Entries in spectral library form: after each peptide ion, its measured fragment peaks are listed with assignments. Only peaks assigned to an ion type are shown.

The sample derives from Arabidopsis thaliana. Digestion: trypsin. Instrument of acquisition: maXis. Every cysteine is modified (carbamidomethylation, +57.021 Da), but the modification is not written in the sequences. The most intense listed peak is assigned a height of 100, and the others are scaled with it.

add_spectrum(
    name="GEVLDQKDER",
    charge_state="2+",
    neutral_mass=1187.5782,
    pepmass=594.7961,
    mz=np.array([258.142, 286.140, 304.161, 395.691, 399.222, 419.189, 501.764, 514.248, 547.283, 658.322, 675.340, 773.341, 790.368, 885.422, 903.454, 1002.523]),
    abundance=np.array([12, 51, 57, 6, 7, 12, 11, 18, 28, 10, 69, 15, 100, 6, 65, 21]),
    label=["a3", "b3", "y2", "y6++", "b4", "y3", "y8++", "b5", "y4", "y5-NH3", "y5", "y6-NH3", "y6", "b8", "y7", "y8"]
)
Confidence in the match: 99%